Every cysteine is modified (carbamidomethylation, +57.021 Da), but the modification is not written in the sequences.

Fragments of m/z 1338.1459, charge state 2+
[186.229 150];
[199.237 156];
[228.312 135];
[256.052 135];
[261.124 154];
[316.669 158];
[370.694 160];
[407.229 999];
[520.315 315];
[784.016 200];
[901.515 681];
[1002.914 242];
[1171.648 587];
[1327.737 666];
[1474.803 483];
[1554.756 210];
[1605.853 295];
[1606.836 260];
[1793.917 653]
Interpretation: DTYSSGSALGMMFGVGNVGPNLLPYK 90%
Chemical formula: C119H183N29O37S2; Matched intensity: 73%; Cleavages seen: 8 of 25; Protein: Vacuolar protein sorting/targeting protein VPS10 (PEP1, P32319); Neutral mass: 2674.277 Da; Residues whose order the peaks leave open: D1-L9, G10-M11, G14-V15, G16-V18, G19-L22, P24-K26
Fragment ions:
[186.229 150] <?>;
[199.237 156] <?>;
[228.312 135] <?>;
[256.052 135] <?>;
[261.124 154] <internal PY>;
[316.669 158] <?>;
[370.694 160] <?>;
[407.229 999] <y3+>;
[520.315 315] <y4+>;
[784.016 200] <?>;
[901.515 681] <y8+>;
[1002.914 242] <?>;
[1171.648 587] <y11+>;
[1327.737 666] <y13+>;
[1474.803 483] <y14+>;
[1554.756 210] <?>;
[1605.853 295] <y15+>;
[1606.836 260] <?>;
[1793.917 653] <y17+>

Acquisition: Sample organism: Saccharomyces cerevisiae. Experimental condition: material: affinity pull-down eluate. The peptides come from proteins digested with trypsin. Acquisition was done on Orbitrap Fusion Lumos. Where isotope peaks gave a fragment's charge, it was converted to its singly charged m/z.